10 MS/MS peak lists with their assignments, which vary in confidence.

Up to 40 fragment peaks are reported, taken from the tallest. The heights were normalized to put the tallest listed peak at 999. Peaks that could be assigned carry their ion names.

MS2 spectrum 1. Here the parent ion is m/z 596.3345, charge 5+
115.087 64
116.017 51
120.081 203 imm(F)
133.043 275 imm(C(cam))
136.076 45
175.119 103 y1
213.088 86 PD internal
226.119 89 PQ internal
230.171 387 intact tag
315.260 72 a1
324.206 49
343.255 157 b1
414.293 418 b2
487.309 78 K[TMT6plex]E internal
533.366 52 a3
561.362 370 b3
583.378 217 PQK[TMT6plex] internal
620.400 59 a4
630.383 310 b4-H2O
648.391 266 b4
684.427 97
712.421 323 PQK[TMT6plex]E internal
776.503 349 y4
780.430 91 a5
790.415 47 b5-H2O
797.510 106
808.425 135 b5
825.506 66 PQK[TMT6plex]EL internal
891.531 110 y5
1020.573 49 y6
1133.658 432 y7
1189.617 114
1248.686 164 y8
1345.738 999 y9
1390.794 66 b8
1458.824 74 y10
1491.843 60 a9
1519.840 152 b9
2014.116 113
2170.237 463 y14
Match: [TMT6plex]-IAFSC[Carbamidomethyl]PQK[TMT6plex]ELPDLEDLMK[TMT6plex]R
Confidence in the match: firm
Competing matches: none
From protein: Glyoxalase domain-containing protein 4 (GLOD4, Q9HC38); Neutral mass: 2976.636 Da

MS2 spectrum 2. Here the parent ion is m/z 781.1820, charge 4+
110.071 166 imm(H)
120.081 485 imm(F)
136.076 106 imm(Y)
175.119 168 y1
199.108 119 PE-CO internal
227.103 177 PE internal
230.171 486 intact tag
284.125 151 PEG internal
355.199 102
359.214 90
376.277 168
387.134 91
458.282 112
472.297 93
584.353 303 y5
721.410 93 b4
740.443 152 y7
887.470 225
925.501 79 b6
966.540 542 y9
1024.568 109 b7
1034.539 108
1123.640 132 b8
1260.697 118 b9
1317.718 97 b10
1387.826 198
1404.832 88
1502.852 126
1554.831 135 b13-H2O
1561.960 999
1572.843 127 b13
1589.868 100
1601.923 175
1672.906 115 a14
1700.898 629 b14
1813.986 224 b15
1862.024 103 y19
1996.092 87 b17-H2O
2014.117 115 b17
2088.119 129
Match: [TMT6plex]-NLTYFGVVHGPSAQLLSAAPEGVPLAQR
Confidence in the match: firm
Competing matches: none
From protein: WD repeat-containing protein 54 (WDR54, Q9H977); Neutral mass: 3120.699 Da

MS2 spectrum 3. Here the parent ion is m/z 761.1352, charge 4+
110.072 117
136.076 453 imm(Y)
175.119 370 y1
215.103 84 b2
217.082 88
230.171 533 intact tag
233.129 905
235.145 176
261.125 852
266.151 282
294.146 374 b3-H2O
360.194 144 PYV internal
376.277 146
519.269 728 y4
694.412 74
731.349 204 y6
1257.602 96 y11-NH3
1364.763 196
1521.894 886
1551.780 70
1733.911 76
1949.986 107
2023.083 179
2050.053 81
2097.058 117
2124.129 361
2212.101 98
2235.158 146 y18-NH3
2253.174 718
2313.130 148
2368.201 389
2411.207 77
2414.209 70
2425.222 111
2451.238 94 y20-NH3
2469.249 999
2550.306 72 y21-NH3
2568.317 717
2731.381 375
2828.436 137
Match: [Acetyl]-ATPYVTDETGGK[TMT6plex]YIASTQRPDGTWR
Confidence in the match: tentative
Competing matches: none
Neutral mass: 3040.512 Da

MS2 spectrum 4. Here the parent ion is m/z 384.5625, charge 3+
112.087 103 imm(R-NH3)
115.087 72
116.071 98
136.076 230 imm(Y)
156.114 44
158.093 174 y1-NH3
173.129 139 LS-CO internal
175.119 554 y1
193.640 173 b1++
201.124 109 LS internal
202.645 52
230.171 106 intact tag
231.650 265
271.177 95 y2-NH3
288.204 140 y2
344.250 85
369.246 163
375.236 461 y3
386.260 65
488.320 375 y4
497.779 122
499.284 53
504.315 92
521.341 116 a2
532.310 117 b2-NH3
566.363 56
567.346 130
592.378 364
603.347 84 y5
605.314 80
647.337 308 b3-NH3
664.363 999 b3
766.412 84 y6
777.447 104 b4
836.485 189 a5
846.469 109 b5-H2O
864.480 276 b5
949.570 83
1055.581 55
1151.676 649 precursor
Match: [TMT6plex]-RYDLSLR
Confidence in the match: firm
Competing matches: none
From protein: Pogo transposable element with KRAB domain (POGK, Q9P215); Neutral mass: 1150.666 Da

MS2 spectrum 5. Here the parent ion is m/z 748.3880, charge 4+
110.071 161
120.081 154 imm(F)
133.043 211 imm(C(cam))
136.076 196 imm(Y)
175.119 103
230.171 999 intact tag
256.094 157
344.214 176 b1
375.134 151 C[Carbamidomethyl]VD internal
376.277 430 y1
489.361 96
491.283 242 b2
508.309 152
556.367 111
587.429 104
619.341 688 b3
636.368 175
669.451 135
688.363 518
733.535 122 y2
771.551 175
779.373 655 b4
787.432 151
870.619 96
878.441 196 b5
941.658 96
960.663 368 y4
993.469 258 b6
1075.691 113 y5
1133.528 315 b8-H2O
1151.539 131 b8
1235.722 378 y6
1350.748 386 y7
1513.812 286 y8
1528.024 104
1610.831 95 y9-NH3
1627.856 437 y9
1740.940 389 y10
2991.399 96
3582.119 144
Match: [TMT6plex]-NFQC[Carbamidomethyl]VDASVLNYDC[Carbamidomethyl]DVQK[TMT6plex]K[TMT6plex]
Confidence in the match: firm
Competing matches: none
From protein: Disintegrin and metalloproteinase domain-containing protein 9 (ADAM9, Q13443); Neutral mass: 2989.523 Da

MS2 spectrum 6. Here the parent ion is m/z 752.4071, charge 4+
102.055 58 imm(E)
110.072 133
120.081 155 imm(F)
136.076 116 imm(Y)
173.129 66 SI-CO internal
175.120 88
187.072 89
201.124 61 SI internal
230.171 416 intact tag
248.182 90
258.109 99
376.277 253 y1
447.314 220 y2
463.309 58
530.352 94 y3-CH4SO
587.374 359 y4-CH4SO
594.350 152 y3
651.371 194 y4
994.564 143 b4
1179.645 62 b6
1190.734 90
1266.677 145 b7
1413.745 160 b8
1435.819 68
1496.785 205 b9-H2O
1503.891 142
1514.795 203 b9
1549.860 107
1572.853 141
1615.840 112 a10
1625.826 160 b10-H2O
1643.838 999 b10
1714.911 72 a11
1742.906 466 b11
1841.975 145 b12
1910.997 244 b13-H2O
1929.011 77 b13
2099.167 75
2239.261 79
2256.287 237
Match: [TMT6plex]-YEK[TMT6plex]DQGSFTEVVSISNLGM[Oxidation]AK[TMT6plex]
Confidence in the match: firm
Competing matches: none
From protein: Cation-independent mannose-6-phosphate receptor (IGF2R, P11717); Neutral mass: 3005.599 Da

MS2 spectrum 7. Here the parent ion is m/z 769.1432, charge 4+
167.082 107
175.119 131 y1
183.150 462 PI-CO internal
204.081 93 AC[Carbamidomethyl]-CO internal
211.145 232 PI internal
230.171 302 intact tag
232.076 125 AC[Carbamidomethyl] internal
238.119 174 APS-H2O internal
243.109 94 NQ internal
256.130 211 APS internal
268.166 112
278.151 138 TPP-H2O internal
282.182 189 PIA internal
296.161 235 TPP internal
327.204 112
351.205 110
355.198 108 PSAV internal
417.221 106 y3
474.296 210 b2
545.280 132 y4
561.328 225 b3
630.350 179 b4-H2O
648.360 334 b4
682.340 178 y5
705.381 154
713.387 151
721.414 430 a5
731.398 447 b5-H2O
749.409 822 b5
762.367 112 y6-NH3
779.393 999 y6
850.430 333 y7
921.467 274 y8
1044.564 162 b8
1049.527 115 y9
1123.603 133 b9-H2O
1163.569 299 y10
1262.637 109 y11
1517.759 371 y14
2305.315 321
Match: [TMT6plex]-MLSSTPPTPIAC[Carbamidomethyl]APSAVNQAAPHQQNR
Confidence in the match: firm
Competing matches: none
From protein: Nuclear receptor corepressor 1 (NCOR1, O75376); Neutral mass: 3072.544 Da

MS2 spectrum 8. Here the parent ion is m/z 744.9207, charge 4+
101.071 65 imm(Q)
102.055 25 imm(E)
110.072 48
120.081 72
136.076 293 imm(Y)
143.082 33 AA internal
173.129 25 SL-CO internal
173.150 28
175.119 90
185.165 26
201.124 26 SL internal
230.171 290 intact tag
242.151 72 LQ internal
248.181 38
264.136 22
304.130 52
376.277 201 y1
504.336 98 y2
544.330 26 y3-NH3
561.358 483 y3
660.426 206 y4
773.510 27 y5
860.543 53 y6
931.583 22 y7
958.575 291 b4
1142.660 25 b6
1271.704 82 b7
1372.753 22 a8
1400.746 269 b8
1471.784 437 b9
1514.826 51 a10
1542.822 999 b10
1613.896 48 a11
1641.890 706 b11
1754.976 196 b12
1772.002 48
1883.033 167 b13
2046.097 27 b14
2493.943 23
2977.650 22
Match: [TMT6plex]-QQK[TMT6plex]DPSEEAAVLQYASLVGQK[TMT6plex]
Confidence in the match: firm
Competing matches: none
From protein: Arginyl-tRNA--protein transferase 1 (ATE1, O95260); Neutral mass: 2975.654 Da

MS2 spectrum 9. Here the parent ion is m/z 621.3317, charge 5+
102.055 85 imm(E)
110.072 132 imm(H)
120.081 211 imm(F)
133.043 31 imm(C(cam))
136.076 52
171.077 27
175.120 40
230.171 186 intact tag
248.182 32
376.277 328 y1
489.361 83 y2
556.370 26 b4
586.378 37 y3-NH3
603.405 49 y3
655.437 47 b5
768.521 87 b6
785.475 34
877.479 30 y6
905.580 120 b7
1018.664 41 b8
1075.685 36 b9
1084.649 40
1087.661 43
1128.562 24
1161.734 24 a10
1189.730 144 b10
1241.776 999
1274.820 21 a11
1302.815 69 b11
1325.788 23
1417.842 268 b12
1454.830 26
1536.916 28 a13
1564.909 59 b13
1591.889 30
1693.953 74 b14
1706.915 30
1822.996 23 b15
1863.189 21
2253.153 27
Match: [TMT6plex]-VVAGVLHLGNIDFEEAGSTSGGC[Carbamidomethyl]NLK[TMT6plex]
Confidence in the match: firm
Competing matches: none
From protein: Unconventional myosin-VI (MYO6, Q9UM54); Neutral mass: 3101.622 Da

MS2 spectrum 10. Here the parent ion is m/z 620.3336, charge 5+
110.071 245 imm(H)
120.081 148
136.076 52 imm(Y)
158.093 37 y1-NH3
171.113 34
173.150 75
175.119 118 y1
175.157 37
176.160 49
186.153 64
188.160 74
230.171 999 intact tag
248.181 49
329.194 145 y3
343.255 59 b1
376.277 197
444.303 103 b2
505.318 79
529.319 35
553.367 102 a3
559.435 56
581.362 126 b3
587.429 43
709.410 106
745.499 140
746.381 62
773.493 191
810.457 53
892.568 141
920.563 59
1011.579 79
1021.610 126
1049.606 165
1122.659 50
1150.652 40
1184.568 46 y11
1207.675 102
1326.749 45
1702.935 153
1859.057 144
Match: [TMT6plex]-LTHLSYK[TMT6plex]EVPTADPTGVDRDDGPR
Confidence in the match: good
Competing matches: none
From protein: Protein LRATD2 (LRATD2, Q96KN1); Neutral mass: 3096.632 Da

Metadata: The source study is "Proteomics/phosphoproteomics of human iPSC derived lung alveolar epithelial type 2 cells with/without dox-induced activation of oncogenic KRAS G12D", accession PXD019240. Species of origin: Homo sapiens. Digestion was done with trypsin. Data were collected on Q Exactive HF-X. These are deconvoluted peaks, so an ion of higher charge, the precursor included, can appear at its 1+ m/z.